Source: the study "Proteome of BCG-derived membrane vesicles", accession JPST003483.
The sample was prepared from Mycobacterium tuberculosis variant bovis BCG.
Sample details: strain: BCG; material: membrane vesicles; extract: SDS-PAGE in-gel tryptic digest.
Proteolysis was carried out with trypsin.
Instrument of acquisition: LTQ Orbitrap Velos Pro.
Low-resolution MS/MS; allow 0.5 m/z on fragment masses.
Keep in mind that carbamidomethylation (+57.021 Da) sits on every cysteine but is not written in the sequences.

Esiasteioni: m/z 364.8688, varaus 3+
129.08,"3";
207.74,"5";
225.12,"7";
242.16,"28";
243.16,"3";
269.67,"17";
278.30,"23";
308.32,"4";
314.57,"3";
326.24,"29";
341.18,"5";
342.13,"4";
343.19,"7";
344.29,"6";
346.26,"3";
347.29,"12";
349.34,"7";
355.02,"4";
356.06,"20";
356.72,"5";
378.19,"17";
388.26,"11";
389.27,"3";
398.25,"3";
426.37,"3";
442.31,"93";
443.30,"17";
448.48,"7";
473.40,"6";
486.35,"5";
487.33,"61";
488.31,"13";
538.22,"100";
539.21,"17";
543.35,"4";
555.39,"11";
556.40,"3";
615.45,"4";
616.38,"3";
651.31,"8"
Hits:
- KITVLCCAK (firm)
Modifications: only the fixed ones
Bond coverage: 5 of 8
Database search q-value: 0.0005
Protein match: Probable cytosol aminopeptidase (pepA, P9WHT3)
Residues whose order the peaks leave open: K1-I2, C7-K9
Interpreted peaks: y1-H2O at 129.08 | b2-NH3 at 225.12 | b2 at 242.16 | b5(2+) at 278.30 | y5(2+) or b3-NH3 at 326.24 | b3 at 343.19 | y3 at 378.19 | y7(2+) at 426.37 | b4 at 442.31 | b4 M+1 at 443.30 | y4 at 538.22 | y4 M+1 at 539.21 | b5 at 555.39 | b5 M+1 at 556.40 | y5 at 651.31